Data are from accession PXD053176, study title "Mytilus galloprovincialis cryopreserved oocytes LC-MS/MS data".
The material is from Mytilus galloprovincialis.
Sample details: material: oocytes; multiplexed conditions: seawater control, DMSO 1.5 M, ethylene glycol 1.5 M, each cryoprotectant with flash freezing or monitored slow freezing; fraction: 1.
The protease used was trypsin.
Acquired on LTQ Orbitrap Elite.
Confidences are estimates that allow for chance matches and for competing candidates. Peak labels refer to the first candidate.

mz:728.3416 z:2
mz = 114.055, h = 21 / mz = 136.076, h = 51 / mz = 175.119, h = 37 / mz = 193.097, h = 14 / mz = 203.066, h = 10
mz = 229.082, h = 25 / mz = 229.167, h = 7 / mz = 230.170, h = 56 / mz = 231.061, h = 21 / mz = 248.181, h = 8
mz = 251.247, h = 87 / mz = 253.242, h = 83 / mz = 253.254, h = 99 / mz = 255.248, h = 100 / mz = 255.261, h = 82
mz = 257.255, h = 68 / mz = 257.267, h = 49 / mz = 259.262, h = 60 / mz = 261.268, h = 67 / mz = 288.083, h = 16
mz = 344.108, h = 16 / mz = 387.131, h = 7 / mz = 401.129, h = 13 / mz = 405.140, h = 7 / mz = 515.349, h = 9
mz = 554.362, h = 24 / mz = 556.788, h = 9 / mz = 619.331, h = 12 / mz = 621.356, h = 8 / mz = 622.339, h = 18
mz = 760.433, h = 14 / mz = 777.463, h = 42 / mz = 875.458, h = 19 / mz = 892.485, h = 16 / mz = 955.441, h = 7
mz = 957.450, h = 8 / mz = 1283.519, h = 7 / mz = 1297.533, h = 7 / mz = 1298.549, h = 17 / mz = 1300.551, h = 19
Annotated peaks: 175.119 is y1, 777.463 is y5, 892.485 is y6, 556.788 is y8(2+), 114.055 is b1, 229.082 is b2, 344.108 is b3, 401.129 is b4, 515.349 is y2-17, 760.433 is y5-17, 875.458 is y6-17, 288.083 is internal DDG, 136.076 is Y immonium, 230.170 is intact tag
Peptide call: [+42.0106]-ADDGYDGGMK[+229.1629]R (prob. 99%)
Mods: acetylation on the N-terminus and a TMT 6/10/11-plex tag on K10; Chemical formula: C57[13C]4H95N16[15N]O22S; Monoisotopic mass: 1454.6663 Da; Intensity explained: 28%; Bond coverage: 7 of 10; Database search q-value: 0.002; From protein: Heterogeneous nuclear ribonucleoprotein K (MGAL_10B008791, A0A8B6C7D8); Position in protein: 2-12; Taxon: Mytilus galloprovincialis; Observed mass: 1454.669 Da; Order taken from the database: G7-K10